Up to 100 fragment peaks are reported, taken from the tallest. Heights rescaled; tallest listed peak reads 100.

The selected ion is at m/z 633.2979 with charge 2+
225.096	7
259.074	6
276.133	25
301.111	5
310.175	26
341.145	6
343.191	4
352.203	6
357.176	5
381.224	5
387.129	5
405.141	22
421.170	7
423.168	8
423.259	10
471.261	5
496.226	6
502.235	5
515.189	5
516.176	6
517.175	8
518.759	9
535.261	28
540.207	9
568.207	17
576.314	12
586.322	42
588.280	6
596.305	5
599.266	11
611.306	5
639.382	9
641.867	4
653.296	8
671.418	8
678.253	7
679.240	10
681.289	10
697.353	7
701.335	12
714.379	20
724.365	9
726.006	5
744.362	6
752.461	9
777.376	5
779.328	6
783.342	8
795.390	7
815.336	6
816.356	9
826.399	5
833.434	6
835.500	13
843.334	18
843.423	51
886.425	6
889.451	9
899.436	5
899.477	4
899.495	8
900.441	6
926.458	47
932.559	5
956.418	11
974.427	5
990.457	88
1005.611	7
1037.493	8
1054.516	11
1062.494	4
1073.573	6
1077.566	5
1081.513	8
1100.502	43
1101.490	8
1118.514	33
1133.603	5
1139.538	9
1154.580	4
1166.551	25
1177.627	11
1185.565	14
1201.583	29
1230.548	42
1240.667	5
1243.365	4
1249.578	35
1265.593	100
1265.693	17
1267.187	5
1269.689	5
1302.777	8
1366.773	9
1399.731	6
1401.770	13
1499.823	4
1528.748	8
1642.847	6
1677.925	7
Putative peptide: FQM(ox)EQYIYK
Confidence: 0.99
Molecular formula: C59H84N12O17S
Precursor mass error: +1.1 ppm
Backbone bonds with an ion: 7 of 8
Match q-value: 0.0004
Organism: Mus musculus
Cleavage: one end was not made by the enzyme
Assignments: b(2) (276.133), y(2) (310.175), internal QM(ox)E (405.141), internal EQY (421.170), b(3) (423.168), y(3) (423.259), internal M(ox)EQY (568.207), y(4) (586.322), y(5)-NH3 (697.353), y(5) (714.379), b(6)-CH4SO (779.328), a(6) (815.336), y(6)-NH3 (826.399), b(6) (843.334), y(6) (843.423), y(7)-CH4SO (926.458), b(7) (956.418), y(7) (990.457), y(8)-CH4SO (1054.516), y(8)-H2O (1100.502), y(8) (1118.514)

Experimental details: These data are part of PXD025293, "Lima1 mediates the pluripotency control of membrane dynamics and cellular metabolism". Species of origin: Mus musculus. The sample: treatment: proximity-dependent biotinylation of Lima1 interactors; extract: anti-biotin antibody enrichment of biotinylated peptides. The proteins underwent trypsin digestion. Acquisition was done on timsTOF Pro. Charge deconvolution was applied to those fragments whose charge was readable.